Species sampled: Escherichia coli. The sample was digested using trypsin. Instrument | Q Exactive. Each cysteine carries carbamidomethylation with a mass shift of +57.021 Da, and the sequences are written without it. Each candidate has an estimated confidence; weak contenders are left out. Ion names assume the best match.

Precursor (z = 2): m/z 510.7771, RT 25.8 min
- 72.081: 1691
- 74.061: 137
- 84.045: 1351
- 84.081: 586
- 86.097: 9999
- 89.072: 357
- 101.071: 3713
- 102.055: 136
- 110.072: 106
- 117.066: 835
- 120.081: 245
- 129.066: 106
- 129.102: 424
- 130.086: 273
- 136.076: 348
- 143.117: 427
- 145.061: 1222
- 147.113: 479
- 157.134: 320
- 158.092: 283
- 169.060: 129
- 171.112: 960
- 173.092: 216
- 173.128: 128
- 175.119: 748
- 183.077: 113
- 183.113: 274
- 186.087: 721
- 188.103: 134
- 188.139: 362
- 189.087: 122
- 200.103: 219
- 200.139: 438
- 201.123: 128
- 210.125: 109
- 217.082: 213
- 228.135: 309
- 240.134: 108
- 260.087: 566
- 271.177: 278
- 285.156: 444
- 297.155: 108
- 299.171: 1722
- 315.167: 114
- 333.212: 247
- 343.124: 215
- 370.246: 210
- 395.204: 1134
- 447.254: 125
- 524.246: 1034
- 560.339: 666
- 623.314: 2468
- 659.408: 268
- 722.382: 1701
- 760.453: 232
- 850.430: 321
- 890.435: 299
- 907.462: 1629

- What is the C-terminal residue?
  Arginine, symbol R.

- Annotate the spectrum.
  y1 at 175.119, y3 at 395.204, y4 at 524.246, y5 at 623.314, y6 at 722.382, y8 at 907.462, b2 at 171.112, b3 at 299.171, y1-NH3 at 158.092, y8-NH3 at 890.435, a2 at 143.117, a3 at 271.177, GQ internal at 186.087, QV-CO internal at 200.139, QV internal at 228.135, GQV internal at 285.156, imm. V at 72.081, imm. E-H2O at 84.045, imm. L/I at 86.097, imm. Q at 101.071, imm. E at 102.055, imm. Y at 136.076

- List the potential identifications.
  IGQVVEGYR, 99%

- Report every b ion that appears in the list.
  b2 and b3.